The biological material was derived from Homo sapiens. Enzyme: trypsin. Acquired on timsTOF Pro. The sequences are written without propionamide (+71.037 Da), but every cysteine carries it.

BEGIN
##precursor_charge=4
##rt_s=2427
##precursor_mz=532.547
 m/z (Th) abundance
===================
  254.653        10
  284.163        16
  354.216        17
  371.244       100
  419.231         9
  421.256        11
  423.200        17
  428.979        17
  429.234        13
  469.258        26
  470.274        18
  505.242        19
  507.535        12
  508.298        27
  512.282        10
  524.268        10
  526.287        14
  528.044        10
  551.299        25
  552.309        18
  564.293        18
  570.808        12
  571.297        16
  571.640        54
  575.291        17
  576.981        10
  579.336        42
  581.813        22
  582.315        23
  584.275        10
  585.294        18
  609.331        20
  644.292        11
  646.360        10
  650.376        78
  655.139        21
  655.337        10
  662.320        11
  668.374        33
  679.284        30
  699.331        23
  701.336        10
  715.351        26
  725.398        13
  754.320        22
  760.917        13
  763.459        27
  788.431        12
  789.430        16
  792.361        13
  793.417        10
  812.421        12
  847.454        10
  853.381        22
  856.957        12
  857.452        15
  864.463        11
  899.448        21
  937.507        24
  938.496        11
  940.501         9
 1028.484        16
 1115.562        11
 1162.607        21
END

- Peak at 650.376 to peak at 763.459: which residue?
  A gap of 113.083 fits leucine or isoleucine (L/I), residue mass 113.084.

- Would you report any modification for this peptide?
  No reportable modification.

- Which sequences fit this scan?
  TSIIHGIDKPQCLAAHPVR
Posterior probability: 0.99

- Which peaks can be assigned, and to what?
  371.244 is y3, 508.298 is y4, 254.653 is y4++, 579.336 is y5, 650.376 is y6, 763.459 is y7, 937.507 is y8, 469.258 is y8++, 1162.607 is y10, 581.813 is y10++, 788.431 is y14++, 856.957 is y15++, 571.640 is y15+++, 552.309 is b5, 609.331 is b6, 419.231 is b8++, 354.216 is y3-NH3, 284.163 is b3-H2O, 528.044 is parent-H2O++++, 421.256 is int(IIHG), 423.200 is int(HGID), 582.315 is y10++ isotope, 857.452 is y15++ isotope